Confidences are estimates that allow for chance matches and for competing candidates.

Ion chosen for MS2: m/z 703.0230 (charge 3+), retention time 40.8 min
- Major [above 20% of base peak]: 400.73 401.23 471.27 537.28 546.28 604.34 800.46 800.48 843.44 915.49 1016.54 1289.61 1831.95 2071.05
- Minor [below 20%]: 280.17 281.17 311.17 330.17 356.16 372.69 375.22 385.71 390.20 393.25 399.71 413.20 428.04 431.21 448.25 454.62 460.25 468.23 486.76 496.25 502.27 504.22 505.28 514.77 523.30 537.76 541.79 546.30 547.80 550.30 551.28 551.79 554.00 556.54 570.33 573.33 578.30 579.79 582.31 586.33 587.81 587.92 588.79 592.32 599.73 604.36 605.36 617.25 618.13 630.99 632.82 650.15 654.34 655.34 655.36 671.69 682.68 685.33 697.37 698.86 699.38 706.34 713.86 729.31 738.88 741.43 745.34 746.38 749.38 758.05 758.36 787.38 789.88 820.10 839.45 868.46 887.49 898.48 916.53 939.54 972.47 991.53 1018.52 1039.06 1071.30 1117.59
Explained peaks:
800.46 → y7
604.34 → y5
1289.61 → b12-H2O
843.44 → b8
471.27 → b4
915.49 → y8
1016.54 → y9
537.28 → b10-H2O^2
546.28 → b10^2
400.73 → y7^2
570.33 → b5
697.37 → precursor-NH3^3
390.20 → y3
632.82 → y11^2
1117.59 → y10
537.76 → b10-NH3^2
699.38 → b6
586.33 → y5-H2O
413.20 → b8-H2O^2
587.81 → b11-H2O^2
972.47 → b9-H2O
Sequences that fit:
#1 DGK(cam)LVESGFTTDPVTIENK	40%
#2 (cam)-DGKLVESGFTTDPVTIENK	20%
#3 D(cam)GKLVESGFTTDPVTIENK	10%
The site of the modification is ambiguous.
Observed mass: 2106.047 Da

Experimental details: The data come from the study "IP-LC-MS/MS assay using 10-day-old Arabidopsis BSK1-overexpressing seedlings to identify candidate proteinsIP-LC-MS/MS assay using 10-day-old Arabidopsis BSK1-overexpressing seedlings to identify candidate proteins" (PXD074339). Species sampled: Arabidopsis thaliana. Experimental condition: material: seedlings; time: 10 days; extract: anti-GFP immunoprecipitation. Peptides were generated by digestion with trypsin. Setup: timsTOF Pro, CID.